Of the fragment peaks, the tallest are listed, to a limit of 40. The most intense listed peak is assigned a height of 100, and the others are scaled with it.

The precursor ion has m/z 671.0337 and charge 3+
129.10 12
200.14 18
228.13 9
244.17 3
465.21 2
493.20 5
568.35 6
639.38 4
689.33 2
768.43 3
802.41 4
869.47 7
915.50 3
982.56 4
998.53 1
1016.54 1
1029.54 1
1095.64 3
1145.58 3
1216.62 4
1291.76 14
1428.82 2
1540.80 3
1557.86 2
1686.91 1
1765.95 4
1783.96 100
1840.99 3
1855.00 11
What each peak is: y(2)+ +PK = 244.17; y(5)+ +PLN = 568.35; y(6)+ +A = 639.38; y(7)+ +E = 768.43; y(8)+ +T = 869.47; y(9)+ +L = 982.56; y(10)+ +L = 1095.64; y(12)+ +PV = 1291.76; y(13)+ +H = 1428.82; y(14)+ +E = 1557.86; y(15)+ +E = 1686.91; y(16)+ +P = 1783.96; y(17)+ +A = 1855.00; b(2)+ +(+57.02)-VA = 228.13; b(9)+ = 1029.54; b(14)+ = 1540.80; y(16)-H2O+ = 1765.95; a(1)+ = 129.10; a(2)+ = 200.14; internal PEEH = 493.20; internal PEEHPV = 689.33
First choice: (+57.02)-VAPEEHPVLLTEAPLNPK
Confidence in the match: probable
Next best: -
PTMs: carbamidomethylation on the N-terminus
Calculated monoisotopic mass: 2010.0786 Da
Precursor error: +0.3 ppm
Explained intensity: 91%
Backbone bonds with an ion: 14 of 17
Neutral mass: 2010.079 Da

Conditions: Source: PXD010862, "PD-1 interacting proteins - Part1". Sampled organism(s): Mus musculus. The sample: material: CD4+ effector T cells; extract: Strep-Tactin affinity purification of PD-1 complexes. Enzyme: trypsin. Instrument: Orbitrap Fusion Lumos. Where isotope peaks gave a fragment's charge, it was converted to its singly charged m/z.